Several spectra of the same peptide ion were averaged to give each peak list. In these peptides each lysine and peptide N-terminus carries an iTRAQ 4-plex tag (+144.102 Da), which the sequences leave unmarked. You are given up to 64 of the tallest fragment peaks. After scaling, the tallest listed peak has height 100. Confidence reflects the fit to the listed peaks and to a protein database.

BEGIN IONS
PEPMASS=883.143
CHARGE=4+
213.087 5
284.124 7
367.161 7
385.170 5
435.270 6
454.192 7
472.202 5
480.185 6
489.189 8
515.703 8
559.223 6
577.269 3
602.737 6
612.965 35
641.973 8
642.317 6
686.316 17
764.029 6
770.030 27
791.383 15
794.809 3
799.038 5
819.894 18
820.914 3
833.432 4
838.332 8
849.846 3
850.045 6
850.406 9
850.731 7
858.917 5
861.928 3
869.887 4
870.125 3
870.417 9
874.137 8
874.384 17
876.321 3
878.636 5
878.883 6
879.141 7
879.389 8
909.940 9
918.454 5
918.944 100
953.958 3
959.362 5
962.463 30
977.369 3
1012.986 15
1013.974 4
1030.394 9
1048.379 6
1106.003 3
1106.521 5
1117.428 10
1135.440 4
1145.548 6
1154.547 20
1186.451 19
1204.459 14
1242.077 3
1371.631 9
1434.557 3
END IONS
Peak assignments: y(3) +SGK at 435.270 | y(11) at 1371.631 | y(11) 2+ at 686.316 | y(13) 2+ +PL at 791.383 | y(14) 2+ +G at 819.894 | y(15) 2+ +T at 870.417 | y(16) 2+ +P at 918.944 | y(16) 3+ at 612.965 | y(17) 2+ +S at 962.463 | y(17) 3+ at 641.973 | y(18) 2+ +T at 1012.986 | y(20) 2+ +DA at 1106.003 | y(21) 2+ +P at 1154.547 | y(21) 3+ at 770.030 | y(22) 3+ +S at 799.038 | b(6) at 876.321 | b(7) +T at 977.369 | b(9) +AS at 1135.440 | b(12) +SPD at 1434.557 | y(16)-H2O 2+ at 909.940 | y(17)-NH3 2+ at 953.958 | y(21)-H2O 2+ at 1145.548 | b(4)-H3PO4 at 577.269 | b(7)-H3PO4 at 879.389 | b(7)-H2O at 959.362 | b(8)-H2O at 1030.394 | b(9)-H2O at 1117.428 | b(10)-H2O at 1204.459 | prec-H2O 4+ at 878.636 | prec-NH3 4+ at 878.883 | internal PD at 213.087 | internal PDA at 284.124 | internal PDAT at 385.170 | internal PDATS at 472.202 | y(17) 3+ isotope at 642.317 | prec-NH3 4+ isotope at 879.141 | y(20) 2+ isotope at 1106.521
Suggested sequence: TDS[+79.9663]FSNTASSPDATSPTGPLPSDQHQEDSGK
Assignment confidence: 40%
Close rivals: TDSFS[+79.9663]NTASSPDATSPTGPLPSDQHQEDSGK (confidence 40%); T[+79.9663]DSFSNTASSPDATSPTGPLPSDQHQEDSGK (confidence 15%)
The peaks do not settle the modification site.
Protein's organism: Mus musculus

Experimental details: Organism of origin: Mus musculus. Fragmentation was done with HCD.